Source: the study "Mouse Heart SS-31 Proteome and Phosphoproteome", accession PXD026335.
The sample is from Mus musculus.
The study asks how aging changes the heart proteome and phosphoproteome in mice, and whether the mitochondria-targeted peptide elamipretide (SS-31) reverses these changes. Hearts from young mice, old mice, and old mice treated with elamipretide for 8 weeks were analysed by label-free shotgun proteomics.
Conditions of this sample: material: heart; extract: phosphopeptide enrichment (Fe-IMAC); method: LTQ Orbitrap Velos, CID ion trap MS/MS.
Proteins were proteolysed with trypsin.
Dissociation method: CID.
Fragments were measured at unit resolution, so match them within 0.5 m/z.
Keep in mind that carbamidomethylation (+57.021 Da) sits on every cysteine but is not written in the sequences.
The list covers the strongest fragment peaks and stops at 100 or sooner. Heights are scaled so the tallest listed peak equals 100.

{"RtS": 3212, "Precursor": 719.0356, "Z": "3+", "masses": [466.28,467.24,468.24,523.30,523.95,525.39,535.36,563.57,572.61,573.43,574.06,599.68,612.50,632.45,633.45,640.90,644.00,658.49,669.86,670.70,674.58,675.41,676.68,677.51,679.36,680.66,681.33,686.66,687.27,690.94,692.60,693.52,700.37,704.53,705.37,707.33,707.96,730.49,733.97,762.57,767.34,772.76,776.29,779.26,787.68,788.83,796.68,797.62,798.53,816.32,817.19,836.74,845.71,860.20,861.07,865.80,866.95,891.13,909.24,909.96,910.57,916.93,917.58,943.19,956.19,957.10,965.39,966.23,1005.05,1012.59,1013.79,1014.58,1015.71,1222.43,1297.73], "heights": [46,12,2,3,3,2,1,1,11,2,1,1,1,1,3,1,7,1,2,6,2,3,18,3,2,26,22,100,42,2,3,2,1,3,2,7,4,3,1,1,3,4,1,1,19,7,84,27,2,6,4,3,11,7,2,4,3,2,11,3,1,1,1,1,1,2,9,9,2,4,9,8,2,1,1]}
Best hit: KPLSVSPSTDGLRSPS(+79.97)PPPR
Chance of being right: 0.80
Competing matches: KPLSVSPSTDGLRS(+79.97)PSPPPR (prob. 0.15)
Observed mass: 2154.085 Da
What each peak is (best match):
466.28	y4
467.24	y4 13C
523.30	y10-H3PO4(2+)
572.61	y10(2+)
633.45	y5
669.86	b13(2+)
676.68	y19(3+)
680.66	y12(2+)
681.33	a7
686.66	p-H3PO4(3+)
730.49	y6
796.68	b16-H3PO4(2+) or b8
845.71	b16(2+)
860.20	y17-H3PO4(2+)
909.24	y17(2+)
965.39	y18(2+) or y19-H3PO4(2+)
1012.59	b10
1013.79	y19(2+)